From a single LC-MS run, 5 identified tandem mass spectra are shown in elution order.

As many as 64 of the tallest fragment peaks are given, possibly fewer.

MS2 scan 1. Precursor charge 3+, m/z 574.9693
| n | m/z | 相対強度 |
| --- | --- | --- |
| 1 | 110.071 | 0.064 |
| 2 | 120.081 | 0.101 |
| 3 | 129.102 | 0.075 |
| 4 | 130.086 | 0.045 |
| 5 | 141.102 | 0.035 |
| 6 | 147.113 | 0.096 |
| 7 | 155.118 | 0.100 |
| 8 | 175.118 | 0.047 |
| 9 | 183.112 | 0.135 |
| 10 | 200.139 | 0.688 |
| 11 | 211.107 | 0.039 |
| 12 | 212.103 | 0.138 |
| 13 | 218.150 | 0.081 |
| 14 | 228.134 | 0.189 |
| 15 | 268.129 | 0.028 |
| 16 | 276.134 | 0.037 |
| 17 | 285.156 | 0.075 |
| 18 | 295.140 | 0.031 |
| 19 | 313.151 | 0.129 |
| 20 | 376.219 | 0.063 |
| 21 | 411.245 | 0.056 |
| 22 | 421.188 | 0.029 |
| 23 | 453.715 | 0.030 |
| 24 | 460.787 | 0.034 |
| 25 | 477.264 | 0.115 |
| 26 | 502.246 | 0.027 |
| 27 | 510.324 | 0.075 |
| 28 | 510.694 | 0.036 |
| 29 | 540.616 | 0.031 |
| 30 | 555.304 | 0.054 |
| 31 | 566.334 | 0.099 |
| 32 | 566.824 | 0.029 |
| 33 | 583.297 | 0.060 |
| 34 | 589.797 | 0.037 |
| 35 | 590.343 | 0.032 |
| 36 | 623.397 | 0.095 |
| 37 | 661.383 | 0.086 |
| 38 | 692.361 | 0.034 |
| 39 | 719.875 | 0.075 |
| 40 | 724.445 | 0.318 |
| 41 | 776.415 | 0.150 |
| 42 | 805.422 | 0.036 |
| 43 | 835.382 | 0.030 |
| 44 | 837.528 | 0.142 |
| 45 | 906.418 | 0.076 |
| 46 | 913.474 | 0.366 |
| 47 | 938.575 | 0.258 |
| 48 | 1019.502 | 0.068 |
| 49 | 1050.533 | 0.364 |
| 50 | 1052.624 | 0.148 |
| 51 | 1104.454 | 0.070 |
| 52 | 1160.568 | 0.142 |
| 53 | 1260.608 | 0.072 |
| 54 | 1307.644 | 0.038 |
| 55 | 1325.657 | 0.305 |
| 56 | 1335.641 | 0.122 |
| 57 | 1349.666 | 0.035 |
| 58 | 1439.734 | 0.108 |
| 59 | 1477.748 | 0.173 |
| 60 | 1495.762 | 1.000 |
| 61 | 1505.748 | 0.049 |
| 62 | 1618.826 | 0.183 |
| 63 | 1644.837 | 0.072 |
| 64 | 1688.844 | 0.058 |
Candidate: NLGLFQHHDAITGTAK [0.99]
Mods: none; Precursor error: +0.7 ppm; Backbone bonds with an ion: 13 of 15
Fragment assignments: 1495.76 = y14 | 200.14 = a2 | 913.47 = y9 | 1050.53 = y10 | 1325.66 = y12 | 228.13 = b2 | 1477.75 = y14-H2O | 776.42 = y8 | 1160.57 = y11-H2O | 477.26 = y5 | 120.08 = imm. F | 147.11 = y1 | 661.38 = y7 | 218.15 = y2 | 129.10 = y1-H2O | 285.16 = b3 | 719.88 = y13++ | 110.07 = imm. H | 376.22 = y4 | 1505.75 = b14 | 130.09 = y1-NH3 | 211.11 = b2-NH3 | 1307.64 = y12-H2O | 589.80 = y11++ | 276.13 = internal FQ | 590.34 = y6 | 268.13 = b3-NH3

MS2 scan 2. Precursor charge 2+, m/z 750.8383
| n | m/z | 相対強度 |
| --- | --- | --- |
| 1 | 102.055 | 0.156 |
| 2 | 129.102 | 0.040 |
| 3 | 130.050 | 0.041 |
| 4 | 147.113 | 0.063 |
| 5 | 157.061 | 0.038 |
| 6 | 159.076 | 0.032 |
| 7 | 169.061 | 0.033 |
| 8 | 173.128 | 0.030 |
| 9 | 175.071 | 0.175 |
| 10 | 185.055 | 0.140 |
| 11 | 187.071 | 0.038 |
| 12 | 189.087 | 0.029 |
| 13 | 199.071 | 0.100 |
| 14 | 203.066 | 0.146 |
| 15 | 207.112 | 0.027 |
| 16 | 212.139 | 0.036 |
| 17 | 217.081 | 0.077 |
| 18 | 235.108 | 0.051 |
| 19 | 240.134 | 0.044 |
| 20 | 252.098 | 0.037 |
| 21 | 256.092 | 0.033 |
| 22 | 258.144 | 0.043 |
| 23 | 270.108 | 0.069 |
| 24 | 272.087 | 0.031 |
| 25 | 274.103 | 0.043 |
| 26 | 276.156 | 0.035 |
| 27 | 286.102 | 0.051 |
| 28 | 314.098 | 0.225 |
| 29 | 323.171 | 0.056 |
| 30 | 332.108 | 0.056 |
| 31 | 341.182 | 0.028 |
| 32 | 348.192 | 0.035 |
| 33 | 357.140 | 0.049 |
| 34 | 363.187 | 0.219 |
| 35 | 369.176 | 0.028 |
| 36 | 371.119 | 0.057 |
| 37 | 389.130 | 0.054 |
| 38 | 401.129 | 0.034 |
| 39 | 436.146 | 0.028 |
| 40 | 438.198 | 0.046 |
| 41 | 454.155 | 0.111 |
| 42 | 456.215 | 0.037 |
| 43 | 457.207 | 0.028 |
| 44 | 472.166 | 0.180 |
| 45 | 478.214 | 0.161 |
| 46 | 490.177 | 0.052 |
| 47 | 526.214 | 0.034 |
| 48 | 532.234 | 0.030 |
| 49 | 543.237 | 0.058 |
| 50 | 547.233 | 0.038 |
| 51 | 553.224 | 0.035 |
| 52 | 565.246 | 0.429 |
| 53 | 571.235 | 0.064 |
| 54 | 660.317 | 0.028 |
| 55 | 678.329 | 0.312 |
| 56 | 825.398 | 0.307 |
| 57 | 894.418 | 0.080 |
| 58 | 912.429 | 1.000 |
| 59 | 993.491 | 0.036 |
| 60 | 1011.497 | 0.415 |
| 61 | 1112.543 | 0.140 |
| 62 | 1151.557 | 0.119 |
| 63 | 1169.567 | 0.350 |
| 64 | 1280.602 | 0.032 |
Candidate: DSEGTVSFLSDSEK [0.99]
Mods: none; Precursor error: -0.5 ppm; Backbone bonds with an ion: 12 of 13
Fragment assignments: 912.43 = y8 | 565.25 = y5 | 1011.50 = y9 | 1169.57 = y11 | 678.33 = y6 | 825.40 = y7 | 314.10 = b3-H2O | 363.19 = y3 | 472.17 = b5-H2O | 175.07 = a2 | 478.21 = y4 | 102.06 = imm. E | 203.07 = b2 | 1112.54 = y10 | 185.06 = b2-H2O | 1151.56 = y11-H2O | 199.07 = internal SE-H2O | 894.42 = y8-H2O | 217.08 = internal SE | 571.24 = b6-H2O | 147.11 = y1 | 371.12 = b4-H2O | 332.11 = b3 | 389.13 = b4 | 490.18 = b5 | 235.11 = internal SF | 274.10 = internal SEG | 258.14 = y2-H2O | 129.10 = y1-H2O | 187.07 = internal EG | 547.23 = y5-H2O | 993.49 = y9-H2O | 276.16 = y2 | 348.19 = internal SFL | 169.06 = internal EG-H2O | 256.09 = internal SEG-H2O | 1280.60 = y12-H2O | 159.08 = internal GT | 189.09 = internal SE-CO | 660.32 = y6-H2O | 207.11 = internal SF-CO

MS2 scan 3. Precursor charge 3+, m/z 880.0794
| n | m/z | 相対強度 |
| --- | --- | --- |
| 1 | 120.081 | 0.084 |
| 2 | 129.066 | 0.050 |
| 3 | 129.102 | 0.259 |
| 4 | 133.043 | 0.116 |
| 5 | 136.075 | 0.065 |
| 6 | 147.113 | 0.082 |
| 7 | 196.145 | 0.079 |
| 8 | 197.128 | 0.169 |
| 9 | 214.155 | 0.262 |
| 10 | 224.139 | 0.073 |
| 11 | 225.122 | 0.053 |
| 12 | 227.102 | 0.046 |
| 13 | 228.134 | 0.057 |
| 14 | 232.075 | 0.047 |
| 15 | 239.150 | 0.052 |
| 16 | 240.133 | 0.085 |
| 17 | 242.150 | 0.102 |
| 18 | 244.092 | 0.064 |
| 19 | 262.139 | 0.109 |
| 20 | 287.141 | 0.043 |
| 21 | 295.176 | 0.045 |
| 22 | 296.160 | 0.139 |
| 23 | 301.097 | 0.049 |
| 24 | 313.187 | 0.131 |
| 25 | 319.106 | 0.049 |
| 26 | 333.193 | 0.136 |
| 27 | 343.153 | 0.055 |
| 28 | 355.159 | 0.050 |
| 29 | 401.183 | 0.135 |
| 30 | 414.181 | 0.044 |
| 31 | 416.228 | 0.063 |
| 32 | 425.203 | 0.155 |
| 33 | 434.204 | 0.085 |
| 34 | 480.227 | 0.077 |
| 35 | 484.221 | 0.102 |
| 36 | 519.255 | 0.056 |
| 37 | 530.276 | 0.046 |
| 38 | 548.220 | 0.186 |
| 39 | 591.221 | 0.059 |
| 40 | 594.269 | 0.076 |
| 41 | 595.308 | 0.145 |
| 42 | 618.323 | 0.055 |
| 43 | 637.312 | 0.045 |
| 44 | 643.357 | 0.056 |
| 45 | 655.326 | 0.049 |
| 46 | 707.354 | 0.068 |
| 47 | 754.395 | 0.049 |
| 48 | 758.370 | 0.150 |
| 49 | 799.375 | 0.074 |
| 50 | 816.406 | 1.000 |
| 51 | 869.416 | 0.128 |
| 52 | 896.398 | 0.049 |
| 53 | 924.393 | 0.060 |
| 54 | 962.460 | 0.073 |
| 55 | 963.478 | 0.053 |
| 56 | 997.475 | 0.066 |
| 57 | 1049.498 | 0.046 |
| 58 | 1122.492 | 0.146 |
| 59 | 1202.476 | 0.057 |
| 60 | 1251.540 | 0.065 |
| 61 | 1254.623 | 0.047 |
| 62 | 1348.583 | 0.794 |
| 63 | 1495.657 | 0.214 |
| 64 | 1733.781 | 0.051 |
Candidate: QLAC[+57.0215]SIVDQKFPEC[+57.0215]GFYGLYDK [0.99]
Mods: carbamidomethylation on C4 and carbamidomethylation on C14; Precursor error: -3.0 ppm; Backbone bonds with an ion: 13 of 21
Fragment assignments: 1348.58 = y11 | 214.16 = a2 | 129.10 = y1-H2O | 1495.66 = y12 | 425.20 = y3 | 758.37 = y6 | 1122.49 = y9 | 595.31 = y5 | 296.16 = b3-NH3 | 313.19 = b3 | 869.42 = b8-H2O | 133.04 = imm. C(cam) | 262.14 = y2 | 242.15 = b2 | 120.08 = imm. F | 147.11 = y1 | 224.14 = b2-H2O | 962.46 = y8 | 997.48 = b9-H2O | 136.08 = imm. Y | 1251.54 = y10 | 244.09 = internal DQ | 591.22 = internal PEC[+57.0215]GF | 519.26 = internal DQKF | 225.12 = b2-NH3 | 1733.78 = b15 | 319.11 = internal AC[+57.0215]S | 754.40 = b7-H2O | 301.10 = internal AC[+57.0215]S-H2O | 655.33 = b6-H2O | 232.08 = internal AC[+57.0215] | 227.10 = internal PE | 637.31 = b11-NH3++ | 295.18 = b3-H2O

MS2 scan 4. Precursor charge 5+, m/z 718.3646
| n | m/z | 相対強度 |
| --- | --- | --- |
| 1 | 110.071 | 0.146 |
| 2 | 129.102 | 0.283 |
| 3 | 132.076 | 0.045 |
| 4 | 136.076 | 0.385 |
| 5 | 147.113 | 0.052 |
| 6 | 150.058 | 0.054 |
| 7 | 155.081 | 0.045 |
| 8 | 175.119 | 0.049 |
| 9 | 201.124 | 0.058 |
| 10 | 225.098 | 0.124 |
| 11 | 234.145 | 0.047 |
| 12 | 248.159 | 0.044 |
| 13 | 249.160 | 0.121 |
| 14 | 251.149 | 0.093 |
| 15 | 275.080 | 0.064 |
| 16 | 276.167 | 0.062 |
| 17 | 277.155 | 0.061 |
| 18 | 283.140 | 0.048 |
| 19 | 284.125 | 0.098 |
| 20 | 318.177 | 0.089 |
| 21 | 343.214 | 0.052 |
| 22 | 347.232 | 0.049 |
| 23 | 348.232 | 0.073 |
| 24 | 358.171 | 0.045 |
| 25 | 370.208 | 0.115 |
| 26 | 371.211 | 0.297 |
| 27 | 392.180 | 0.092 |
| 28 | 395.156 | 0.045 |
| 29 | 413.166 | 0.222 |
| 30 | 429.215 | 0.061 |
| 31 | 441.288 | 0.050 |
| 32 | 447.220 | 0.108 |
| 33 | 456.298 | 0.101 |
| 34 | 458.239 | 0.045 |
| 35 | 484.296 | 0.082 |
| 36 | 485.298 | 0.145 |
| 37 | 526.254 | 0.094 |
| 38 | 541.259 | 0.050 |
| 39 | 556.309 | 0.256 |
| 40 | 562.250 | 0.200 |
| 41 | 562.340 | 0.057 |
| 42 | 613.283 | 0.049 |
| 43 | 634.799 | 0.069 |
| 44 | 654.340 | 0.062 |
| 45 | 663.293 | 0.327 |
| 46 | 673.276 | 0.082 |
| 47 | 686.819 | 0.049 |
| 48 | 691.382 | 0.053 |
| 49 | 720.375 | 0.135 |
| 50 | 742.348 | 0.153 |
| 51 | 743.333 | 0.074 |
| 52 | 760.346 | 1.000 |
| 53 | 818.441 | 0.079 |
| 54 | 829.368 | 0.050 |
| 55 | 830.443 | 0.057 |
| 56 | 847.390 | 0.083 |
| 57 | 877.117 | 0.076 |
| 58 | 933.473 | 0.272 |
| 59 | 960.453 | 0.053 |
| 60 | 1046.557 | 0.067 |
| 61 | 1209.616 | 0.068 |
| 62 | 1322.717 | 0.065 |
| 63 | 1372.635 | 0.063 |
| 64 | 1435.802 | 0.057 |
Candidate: KAQLDYVDLYLIHSPMSLKPGEELSPTDENGK [0.99]
Mods: none; Precursor error: +0.0 ppm; Backbone bonds with an ion: 18 of 31
Fragment assignments: 760.35 = y7 | 136.08 = imm. Y | 663.29 = y6 | 129.10 = y1-H2O | 933.47 = b8 | 556.31 = b5 | 413.17 = internal PGEE | 562.25 = y5 | 742.35 = y7-H2O | 110.07 = imm. H | 225.10 = internal HS | 249.16 = internal LY-CO | 447.22 = y4 | 284.13 = internal PGE | 526.25 = internal PGEEL | 251.15 = internal IH | 392.18 = internal LDY | 318.18 = y3 | 847.39 = y8 | 818.44 = b7 | 743.33 = y7-NH3 | 1209.62 = b10 | 1046.56 = b9 | 1322.72 = b11 | 1372.64 = y13 | 277.16 = internal LY | 429.22 = y4-H2O | 201.12 = internal SL | 1435.80 = b12 | 830.44 = b14++ | 960.45 = y9 | 147.11 = y1 | 829.37 = y8-H2O | 441.29 = b4 | 686.82 = y13++ | 613.28 = internal PGEELS | 458.24 = b8-H2O++ | 155.08 = internal PG

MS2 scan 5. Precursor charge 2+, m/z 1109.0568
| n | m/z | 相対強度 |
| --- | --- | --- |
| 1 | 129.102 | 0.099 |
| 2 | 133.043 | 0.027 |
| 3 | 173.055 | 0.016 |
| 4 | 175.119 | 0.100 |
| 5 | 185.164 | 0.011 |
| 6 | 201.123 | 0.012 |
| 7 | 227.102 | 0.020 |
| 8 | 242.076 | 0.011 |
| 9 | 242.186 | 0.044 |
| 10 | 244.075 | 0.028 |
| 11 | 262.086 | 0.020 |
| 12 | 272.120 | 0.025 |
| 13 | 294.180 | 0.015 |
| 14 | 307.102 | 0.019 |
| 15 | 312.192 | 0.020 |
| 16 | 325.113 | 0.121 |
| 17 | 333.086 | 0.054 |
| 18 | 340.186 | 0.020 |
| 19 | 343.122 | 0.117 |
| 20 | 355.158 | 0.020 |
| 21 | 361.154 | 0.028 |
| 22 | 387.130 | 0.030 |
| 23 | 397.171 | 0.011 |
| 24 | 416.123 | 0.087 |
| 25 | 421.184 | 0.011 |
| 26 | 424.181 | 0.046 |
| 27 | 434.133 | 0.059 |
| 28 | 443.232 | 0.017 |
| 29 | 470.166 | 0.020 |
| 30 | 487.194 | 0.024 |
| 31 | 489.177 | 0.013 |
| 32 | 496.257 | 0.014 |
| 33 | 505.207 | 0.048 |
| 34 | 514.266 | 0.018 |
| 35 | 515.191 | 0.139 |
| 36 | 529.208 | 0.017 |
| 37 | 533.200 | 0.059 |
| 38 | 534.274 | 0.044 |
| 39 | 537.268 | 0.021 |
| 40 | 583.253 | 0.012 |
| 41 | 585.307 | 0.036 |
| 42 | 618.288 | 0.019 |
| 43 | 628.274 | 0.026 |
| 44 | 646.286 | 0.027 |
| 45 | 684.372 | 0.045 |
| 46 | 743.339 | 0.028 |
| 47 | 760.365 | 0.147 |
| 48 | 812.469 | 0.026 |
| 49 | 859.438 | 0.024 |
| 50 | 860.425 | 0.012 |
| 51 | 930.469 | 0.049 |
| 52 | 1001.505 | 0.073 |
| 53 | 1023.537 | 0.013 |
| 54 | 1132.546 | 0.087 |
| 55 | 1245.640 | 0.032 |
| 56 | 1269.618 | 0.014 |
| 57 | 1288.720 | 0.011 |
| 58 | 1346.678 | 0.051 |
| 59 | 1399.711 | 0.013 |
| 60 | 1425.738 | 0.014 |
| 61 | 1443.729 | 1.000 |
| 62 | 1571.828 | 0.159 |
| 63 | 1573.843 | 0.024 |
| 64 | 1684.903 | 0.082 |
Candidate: GDC[+57.0215]TVLKPTLMAAVPEIMDR [0.99]
Mods: carbamidomethylation on C3; Precursor error: -0.6 ppm; Backbone bonds with an ion: 16 of 19
Fragment assignments: 1443.73 = y13 | 1571.83 = y14 | 760.37 = y6 | 515.19 = b5-H2O | 175.12 = y1 | 416.12 = b4-H2O | 1132.55 = y10 | 1684.90 = y15 | 1001.51 = y9 | 533.20 = b5 | 434.13 = b4 | 333.09 = b3 | 1346.68 = y12 | 930.47 = y8 | 505.21 = a5 | 242.19 = internal LK | 534.27 = y4 | 585.31 = internal PTLMAA | 1245.64 = y11 | 743.34 = y6-NH3 | 244.08 = internal C[+57.0215]T-H2O | 361.15 = internal C[+57.0215]TV | 646.29 = b6 | 133.04 = imm. C(cam) | 628.27 = b6-H2O | 859.44 = y7 | 227.10 = internal PE | 312.19 = internal PTL | 262.09 = internal C[+57.0215]T | 340.19 = internal PEI | 618.29 = a6 | 514.27 = internal PTLMA | 443.23 = internal PTLM | 173.06 = b2 | 294.18 = internal PTL-H2O | 201.12 = internal TV | 421.18 = y3

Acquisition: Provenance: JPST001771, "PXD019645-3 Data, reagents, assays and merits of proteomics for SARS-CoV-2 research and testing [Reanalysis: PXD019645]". The sample: material: cells. Enzyme: trypsin. These spectra were measured on Orbitrap Fusion Lumos.